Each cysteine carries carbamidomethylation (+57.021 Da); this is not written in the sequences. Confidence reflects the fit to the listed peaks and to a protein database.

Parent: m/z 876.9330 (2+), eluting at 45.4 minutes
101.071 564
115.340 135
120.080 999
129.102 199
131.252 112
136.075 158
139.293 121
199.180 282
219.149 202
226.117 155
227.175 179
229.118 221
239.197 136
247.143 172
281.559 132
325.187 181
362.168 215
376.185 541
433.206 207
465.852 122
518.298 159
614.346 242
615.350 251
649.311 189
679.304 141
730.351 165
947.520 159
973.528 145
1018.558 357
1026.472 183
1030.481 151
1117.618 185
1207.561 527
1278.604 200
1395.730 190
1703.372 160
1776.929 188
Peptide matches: {"VEFIFVNVENWDNK": "low"}
Precursor neutral mass: 1751.851 Da
Fragment matches:
mz,ion
120.080,imm. F
129.102,y1-H2O
229.118,b2
376.185,b3

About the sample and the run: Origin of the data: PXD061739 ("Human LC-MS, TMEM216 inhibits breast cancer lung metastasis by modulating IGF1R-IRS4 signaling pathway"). Sample species: Homo sapiens. Conditions of this sample: strain: 293FT; material: cells; genotype: Flag-TMEM216 expression; treatment: Flag pull-down, bait TMEM216; extract: anti-Flag affinity eluate, SDS-PAGE gel band. For digestion, trypsin was used. Run on Q Exactive, fragmented with HCD.